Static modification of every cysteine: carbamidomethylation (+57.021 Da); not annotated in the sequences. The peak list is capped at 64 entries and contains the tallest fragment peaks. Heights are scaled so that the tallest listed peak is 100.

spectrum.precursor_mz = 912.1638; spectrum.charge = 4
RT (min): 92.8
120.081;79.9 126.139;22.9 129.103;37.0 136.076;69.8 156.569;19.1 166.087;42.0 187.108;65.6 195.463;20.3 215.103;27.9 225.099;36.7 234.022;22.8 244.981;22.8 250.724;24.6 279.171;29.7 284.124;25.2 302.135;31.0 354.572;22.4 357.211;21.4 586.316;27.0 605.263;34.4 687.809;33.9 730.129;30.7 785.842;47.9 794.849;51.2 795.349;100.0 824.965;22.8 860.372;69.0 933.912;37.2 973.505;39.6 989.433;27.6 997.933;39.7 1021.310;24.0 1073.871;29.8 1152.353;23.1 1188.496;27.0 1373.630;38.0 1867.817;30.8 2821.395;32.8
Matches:
1. DVSVPDHHLNDETEMFQPTYNEPVKDSNQLF [90%]
Modified residues: none
Molecular formula: C159H233N41O56S
Precursor mass error: -2.9 ppm
Explained intensity: 47%
Cleavages seen: 8 of 30
From protein: Centrosome-associated zinc finger protein CP190 (LOC113503303, A0A7E5WJU0)
Organism: Trichoplusia ni
Fragment annotation:
imm. F	120.08
imm. Y	136.08
b15 2+	860.37
a2	187.11
b14 2+	794.85
b14-H2O 2+	785.84
y1	166.09
b17 2+	997.93
b16 2+	933.91
PTYNE internal	605.26
b3	302.14
y2	279.17
b2	215.10
b3-H2O	284.12

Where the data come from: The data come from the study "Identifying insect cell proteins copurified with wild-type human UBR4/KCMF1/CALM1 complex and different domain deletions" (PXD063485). The sample was taken from Trichoplusia ni. Conditions of this sample: strain: High Five cells; material: purified recombinant human UBR4/KCMF1/CALM1 complex with copurified insect proteins; extract: HisTrap affinity and size-exclusion purification. Digestion: Asp-N. Spectra were acquired by HCD fragmentation; the instrument was Orbitrap Exploris 480.